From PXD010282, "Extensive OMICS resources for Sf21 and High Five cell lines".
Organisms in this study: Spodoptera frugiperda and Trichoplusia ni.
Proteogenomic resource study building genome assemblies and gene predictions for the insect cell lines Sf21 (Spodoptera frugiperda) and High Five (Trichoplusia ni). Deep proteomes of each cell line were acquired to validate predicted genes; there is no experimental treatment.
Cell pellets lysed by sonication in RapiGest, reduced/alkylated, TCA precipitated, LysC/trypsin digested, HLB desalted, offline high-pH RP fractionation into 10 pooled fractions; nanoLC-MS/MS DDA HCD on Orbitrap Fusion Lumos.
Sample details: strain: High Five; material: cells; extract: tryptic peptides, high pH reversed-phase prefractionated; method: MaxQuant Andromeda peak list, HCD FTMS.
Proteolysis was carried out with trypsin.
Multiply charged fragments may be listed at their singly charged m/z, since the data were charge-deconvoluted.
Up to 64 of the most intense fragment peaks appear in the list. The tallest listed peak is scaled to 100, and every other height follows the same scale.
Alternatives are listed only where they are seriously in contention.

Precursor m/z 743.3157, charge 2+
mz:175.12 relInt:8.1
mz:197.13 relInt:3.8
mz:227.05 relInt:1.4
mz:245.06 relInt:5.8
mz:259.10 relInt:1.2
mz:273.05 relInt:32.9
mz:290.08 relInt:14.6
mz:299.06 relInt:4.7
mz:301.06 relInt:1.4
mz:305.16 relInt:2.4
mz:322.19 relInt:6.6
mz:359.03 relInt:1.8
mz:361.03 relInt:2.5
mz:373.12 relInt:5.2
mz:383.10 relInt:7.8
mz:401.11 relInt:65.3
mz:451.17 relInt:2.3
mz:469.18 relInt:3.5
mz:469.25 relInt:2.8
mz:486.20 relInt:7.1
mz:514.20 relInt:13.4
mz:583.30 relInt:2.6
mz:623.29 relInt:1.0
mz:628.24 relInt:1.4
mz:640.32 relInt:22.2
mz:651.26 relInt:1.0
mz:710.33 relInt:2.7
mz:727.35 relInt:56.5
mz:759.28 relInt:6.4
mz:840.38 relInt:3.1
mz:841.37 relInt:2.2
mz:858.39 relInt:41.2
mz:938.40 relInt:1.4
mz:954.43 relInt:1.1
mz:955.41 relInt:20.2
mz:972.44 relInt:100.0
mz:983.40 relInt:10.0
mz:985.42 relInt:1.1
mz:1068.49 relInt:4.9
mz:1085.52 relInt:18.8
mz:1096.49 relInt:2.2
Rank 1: C[Pyro-carbamidomethyl]EQINMSGNFFR - likely, 75%
Precursor neutral mass: 1484.617 Da
Peak annotations: 175.12 y(1), 322.19 y(2), 469.25 y(3), 583.30 y(4), 640.32 y(5), 727.35 y(6), 858.39 y(7), 972.44 y(8), 1085.52 y(9), 273.05 b(2), 401.11 b(3), 514.20 b(4), 628.24 b(5), 759.28 b(6), 305.16 y(2)-17, 623.29 y(5)-17, 710.33 y(6)-17, 840.38 y(7)-18, 841.37 y(7)-17, 954.43 y(8)-18, 955.41 y(8)-17, 1068.49 y(9)-17, 383.10 b(3)-18, 245.06 a(2), 373.12 a(3), 486.20 a(4), 259.10 SGN internal